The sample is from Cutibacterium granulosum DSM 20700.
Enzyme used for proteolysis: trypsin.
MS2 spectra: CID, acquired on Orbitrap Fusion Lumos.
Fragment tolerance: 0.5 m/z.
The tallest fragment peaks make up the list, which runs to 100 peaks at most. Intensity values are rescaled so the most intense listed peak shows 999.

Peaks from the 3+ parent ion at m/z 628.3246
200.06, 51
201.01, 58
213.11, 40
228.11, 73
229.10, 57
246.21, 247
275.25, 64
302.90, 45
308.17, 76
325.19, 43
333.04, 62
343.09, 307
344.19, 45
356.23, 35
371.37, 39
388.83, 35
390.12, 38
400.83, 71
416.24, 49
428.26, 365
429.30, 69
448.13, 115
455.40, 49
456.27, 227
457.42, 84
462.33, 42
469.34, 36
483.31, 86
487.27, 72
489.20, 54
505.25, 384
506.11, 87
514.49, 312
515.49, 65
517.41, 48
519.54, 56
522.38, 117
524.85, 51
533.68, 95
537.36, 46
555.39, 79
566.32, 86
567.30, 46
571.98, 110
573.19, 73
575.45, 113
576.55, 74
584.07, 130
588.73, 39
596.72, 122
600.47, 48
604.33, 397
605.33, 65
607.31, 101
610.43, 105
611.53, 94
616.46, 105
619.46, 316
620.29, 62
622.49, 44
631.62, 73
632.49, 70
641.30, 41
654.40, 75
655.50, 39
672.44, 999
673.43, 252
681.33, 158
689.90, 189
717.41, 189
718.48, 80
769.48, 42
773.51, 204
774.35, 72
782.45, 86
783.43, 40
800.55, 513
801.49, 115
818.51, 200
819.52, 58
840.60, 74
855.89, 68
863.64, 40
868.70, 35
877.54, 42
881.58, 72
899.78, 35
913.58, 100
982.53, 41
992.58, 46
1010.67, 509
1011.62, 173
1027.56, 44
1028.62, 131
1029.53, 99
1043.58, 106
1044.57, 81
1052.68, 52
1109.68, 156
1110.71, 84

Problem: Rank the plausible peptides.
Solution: AHVSIVTDNQTLVGDEGK (99%)

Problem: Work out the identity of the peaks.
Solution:
308.17: b3
448.13: y4
469.34: b9^2
487.27: y5-18
505.25: y5
506.11: y5 isotope
533.68: b10^2
584.07: b11^2
604.33: y6
605.33: y6 isotope
607.31: b6
689.90: b13^2
717.41: y7
818.51: y8
819.52: y8 isotope
1043.58: y10-17
1044.57: y10-17 isotope